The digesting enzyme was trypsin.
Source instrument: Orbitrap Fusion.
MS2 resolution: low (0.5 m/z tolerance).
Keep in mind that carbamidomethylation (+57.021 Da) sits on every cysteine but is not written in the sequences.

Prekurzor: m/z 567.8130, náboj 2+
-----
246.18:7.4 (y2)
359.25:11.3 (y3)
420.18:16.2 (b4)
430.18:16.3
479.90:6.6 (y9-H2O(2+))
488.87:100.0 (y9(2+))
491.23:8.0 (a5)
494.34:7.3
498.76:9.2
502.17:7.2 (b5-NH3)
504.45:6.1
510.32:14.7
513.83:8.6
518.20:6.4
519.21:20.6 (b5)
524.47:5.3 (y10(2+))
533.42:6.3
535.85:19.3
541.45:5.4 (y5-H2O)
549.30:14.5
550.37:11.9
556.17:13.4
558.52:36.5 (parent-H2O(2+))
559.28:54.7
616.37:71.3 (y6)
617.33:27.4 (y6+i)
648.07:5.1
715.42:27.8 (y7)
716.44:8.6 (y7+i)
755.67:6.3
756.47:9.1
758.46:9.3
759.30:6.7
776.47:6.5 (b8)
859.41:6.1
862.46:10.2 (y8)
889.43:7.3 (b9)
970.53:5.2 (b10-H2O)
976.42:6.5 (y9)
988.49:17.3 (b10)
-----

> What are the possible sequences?
SANM[Oxidation]VGTVIVK
Assignment confidence: secure, 99%
Lower-ranked matches: none

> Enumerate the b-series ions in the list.
b4, b5, b8, b9 and b10.

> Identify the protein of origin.
Blue (type 1) copper domain-containing protein (KP509_03G063600, A0A8T2V3I3), residues 171 to 181; the same sequence is also encoded elsewhere (other genes: 1).

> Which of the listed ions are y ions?
y2, y3, y6, y7, y8, y9 and y10.

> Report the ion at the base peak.
mz=488.87; ion=y9(2+); description=the last 9 residues (NMVGTVIVK), charge 2+